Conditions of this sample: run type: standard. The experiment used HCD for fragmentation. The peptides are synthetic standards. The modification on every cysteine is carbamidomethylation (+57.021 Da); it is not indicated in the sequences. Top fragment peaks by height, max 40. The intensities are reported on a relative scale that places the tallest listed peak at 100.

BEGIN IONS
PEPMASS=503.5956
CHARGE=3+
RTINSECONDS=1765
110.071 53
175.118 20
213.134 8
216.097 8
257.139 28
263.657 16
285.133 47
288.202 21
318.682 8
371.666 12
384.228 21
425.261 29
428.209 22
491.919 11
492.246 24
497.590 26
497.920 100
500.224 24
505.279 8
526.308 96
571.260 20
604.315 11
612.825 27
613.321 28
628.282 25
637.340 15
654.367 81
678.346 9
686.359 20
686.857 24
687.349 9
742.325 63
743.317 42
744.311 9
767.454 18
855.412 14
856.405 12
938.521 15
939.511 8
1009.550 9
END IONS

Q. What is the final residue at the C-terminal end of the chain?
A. It is arginine (R).

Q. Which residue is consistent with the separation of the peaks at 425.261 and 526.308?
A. The gap comes to 101.047. The residue that fits is threonine (T), residue mass 101.048.

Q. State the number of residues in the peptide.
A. Peptide length = 13 residues.

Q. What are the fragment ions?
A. imm H = 110.071 | y_1 = 175.118 | y_3 2+ = 213.134 | internal-SQ = 216.097 | a_2 = 257.139 | y_4 2+ = 263.657 | b_2 = 285.133 | y_2 = 288.202 | y_5-H2O 2+ = 318.682 | b_7 2+ = 371.666 | y_6 2+ = 384.228 | y_3 = 425.261 | b_8 2+ = 428.209 | prec-H2O 3+ = 497.590 | prec-NH3 3+ = 497.920 | b_4 = 500.224 | y_9 2+ = 505.279 | y_4 = 526.308 | b_5 = 571.260 | y_11-NH3 2+ = 604.315 | y_11 2+ = 612.825 | y_11 2+ iso1 = 613.321 | b_6 = 628.282 | y_5-NH3 = 637.340 | y_5 = 654.367 | y_12 2+ = 686.359 | y_12 2+ iso1 = 686.857 | b_7 = 742.325 | y_6 = 767.454 | b_8 = 855.412 | y_8 = 938.521 | y_9 = 1009.550

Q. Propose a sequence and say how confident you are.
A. {"HFSQAGNLQTHLR": "almost certain"}

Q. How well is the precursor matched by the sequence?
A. The computed m/z is 503.5954; the error is therefore +0.4 ppm.

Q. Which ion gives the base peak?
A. At m/z 497.920 the ion is prec-NH3 3+, which denotes the whole peptide after loss of ammonia.

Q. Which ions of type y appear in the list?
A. y1, y2, y3, y4, y5, y6, y8, y9, y11 and y12.

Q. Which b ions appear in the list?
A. b2, b4, b5, b6, b7 and b8.